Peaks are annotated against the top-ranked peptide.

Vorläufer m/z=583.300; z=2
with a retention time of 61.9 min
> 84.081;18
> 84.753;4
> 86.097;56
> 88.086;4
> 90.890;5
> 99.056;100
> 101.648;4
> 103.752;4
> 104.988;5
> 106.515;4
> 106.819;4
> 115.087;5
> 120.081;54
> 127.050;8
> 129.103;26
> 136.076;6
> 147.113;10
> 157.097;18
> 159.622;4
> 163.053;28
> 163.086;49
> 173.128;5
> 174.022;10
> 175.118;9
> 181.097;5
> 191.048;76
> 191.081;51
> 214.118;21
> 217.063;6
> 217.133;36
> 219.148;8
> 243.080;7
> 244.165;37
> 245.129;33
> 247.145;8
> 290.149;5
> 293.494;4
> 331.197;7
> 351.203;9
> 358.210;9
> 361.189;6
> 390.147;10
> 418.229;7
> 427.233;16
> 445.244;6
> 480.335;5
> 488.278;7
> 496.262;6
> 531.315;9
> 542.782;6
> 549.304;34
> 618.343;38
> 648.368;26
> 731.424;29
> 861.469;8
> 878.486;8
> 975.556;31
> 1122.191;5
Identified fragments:
147.113,y1 +K
244.165,y2 +P
331.197,y3 +S
418.229,y4 +S
531.315,y5 +I
618.343,y6 +S
731.424,y7 +L
878.486,y8 +F
975.556,y9 +P
488.278,y9++
191.048,b1 +(carb)-M(ox)
129.103,y1-H2O
861.469,y8-NH3
163.053,a1
358.210,internal PFL
445.244,internal PFLS
84.081,immonium K-NH3
86.097,immonium L/I
120.081,immonium F
Interpretation: (carb)-M(ox)PFLSISSPK (99%)
Formula: C52H84N12O16S; Explained intensity: 45%; From protein: Neuroblast differentiation-associated protein AHNAK (AHNAK, Q09666); Location: 3405-3414

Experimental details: Sample species: Homo sapiens. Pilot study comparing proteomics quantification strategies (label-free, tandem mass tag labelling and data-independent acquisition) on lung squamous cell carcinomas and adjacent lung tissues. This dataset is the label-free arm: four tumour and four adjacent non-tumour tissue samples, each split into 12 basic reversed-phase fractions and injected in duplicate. Cleaved with trypsin. Fragmented using HCD.